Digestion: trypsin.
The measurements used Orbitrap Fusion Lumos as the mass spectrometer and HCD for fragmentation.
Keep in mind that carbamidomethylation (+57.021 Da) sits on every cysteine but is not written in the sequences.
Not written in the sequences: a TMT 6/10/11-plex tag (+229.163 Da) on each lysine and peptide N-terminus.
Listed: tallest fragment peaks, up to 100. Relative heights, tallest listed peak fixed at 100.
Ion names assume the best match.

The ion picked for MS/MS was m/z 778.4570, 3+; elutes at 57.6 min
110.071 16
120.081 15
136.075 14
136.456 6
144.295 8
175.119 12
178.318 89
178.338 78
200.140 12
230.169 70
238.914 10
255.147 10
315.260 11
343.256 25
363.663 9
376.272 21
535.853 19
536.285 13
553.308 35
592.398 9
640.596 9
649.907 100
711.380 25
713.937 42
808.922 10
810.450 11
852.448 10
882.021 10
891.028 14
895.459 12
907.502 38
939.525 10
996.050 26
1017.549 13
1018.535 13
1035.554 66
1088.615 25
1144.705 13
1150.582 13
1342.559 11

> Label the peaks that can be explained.
175.119,y1 +R
553.308,y5
711.380,y7 +SA
810.450,y8 +V
907.502,y9 +P
1035.554,y10 +Q
1150.582,y11 +D
939.525,y15(2+)
996.050,y16(2+) +L
343.256,b1 +I
535.853,b5(2+)
592.398,b6(2+) +L
649.907,b7(2+) +D
713.937,b8(2+) +Q
891.028,b12(2+)
255.147,y2-NH3
536.285,y5-NH3
1017.549,y10-H2O
1018.535,y10-NH3
882.021,b12-H2O(2+)
315.260,a1
230.169,tag ion

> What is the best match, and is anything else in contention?
  ILQEKLDQPVSAPPSPR 99%